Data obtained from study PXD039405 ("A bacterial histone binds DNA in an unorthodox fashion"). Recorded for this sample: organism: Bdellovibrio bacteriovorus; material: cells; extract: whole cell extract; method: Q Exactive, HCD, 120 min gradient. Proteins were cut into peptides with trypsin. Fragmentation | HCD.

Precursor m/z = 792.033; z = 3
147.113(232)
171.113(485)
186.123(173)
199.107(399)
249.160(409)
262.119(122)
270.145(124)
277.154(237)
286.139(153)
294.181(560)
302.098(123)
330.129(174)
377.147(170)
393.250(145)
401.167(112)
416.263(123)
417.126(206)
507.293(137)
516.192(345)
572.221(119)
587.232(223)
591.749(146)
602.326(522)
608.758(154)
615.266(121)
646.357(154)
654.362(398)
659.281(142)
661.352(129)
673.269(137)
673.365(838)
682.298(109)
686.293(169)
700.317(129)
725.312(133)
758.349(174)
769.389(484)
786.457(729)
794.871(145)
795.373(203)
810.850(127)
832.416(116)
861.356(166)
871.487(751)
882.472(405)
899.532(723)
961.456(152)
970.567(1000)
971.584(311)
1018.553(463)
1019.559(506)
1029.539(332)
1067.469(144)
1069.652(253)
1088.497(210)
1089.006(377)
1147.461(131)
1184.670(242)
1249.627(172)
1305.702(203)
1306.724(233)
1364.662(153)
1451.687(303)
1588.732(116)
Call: TPSEEELHSDGYFIDFNVFK (confidence 0.50); else TPSEEELHSDGYFLDFNVFK (confidence 0.50)
Neutral mass: 2373.077 Da
Annotated peaks (top candidate): 147.113 = y1, 294.181 = y2, 393.250 = y3, 507.293 = y4, 654.362 = y5, 769.389 = y6, 882.472 = y7, 1029.539 = y8, 1249.627 = y10, 1364.662 = y11, 1451.687 = y12, 1588.732 = y13, 794.871 = y13 2+, 1088.497 = y18 2+, 758.349 = y19 3+, 199.107 = b2, 286.139 = b3, 673.269 = b6, 591.749 = b11 2+, 277.154 = y2-NH3, 171.113 = a2, 377.147 = int DFN, 572.221 = int PSEEE, 795.373 = y13 2+ isotope, 1089.006 = y18 2+ isotope